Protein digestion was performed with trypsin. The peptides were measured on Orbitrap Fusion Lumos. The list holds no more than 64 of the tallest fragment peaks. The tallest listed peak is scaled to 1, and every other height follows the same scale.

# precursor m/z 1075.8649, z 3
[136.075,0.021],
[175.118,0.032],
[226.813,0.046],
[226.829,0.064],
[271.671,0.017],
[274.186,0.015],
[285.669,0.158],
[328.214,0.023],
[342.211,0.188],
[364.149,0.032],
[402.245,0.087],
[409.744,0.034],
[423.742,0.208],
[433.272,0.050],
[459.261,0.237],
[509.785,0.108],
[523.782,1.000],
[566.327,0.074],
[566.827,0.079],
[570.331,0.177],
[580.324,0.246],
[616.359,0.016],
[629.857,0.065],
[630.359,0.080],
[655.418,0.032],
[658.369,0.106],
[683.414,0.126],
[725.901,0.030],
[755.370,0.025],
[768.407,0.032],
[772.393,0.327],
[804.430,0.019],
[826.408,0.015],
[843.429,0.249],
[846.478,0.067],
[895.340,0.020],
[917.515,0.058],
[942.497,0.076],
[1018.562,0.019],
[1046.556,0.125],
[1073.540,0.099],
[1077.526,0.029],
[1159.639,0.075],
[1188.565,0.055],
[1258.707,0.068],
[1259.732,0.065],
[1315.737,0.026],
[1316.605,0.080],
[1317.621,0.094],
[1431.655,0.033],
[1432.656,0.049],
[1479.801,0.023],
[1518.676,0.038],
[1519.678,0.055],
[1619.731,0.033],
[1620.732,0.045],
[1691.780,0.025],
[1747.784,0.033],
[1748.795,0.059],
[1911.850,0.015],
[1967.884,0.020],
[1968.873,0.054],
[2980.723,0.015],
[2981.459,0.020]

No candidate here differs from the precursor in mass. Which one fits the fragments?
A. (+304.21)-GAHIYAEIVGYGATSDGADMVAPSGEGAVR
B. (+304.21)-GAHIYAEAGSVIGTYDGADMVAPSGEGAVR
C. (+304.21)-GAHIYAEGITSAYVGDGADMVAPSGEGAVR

(+304.21)-GAHIYAEIVGYGATSDGADMVAPSGEGAVR, labeled A. b and y ion matches: 31 for A, 22 for B and 22 for C.

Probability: 0.99
Interpreted peaks:
136.075 → immonium Y
175.118 → y1
274.186 → y2
285.669 → b3^2
342.211 → b4^2
364.149 → internal YAE
402.245 → y4
423.742 → b5^2
433.272 → b2
459.261 → b6^2
523.782 → b7^2
570.331 → b3
580.324 → b8^2
629.857 → b9^2
630.359 → b9^2 13C
655.418 → a4
658.369 → b10^2
683.414 → b4
755.370 → y8-NH3
768.407 → b12^2
772.393 → y8
826.408 → y9-NH3
843.429 → y9
846.478 → b5
917.515 → b6
942.497 → y10
1018.562 → a7
1046.556 → b7
1073.540 → y11
1159.639 → b8
1188.565 → y12
1258.707 → b9
1315.737 → b10
1431.655 → y15
1432.656 → y15 13C
1518.676 → y16
1519.678 → y16 13C
1619.731 → y17
1620.732 → y17 13C
1747.784 → y19
1748.795 → y19 13C
1967.884 → y21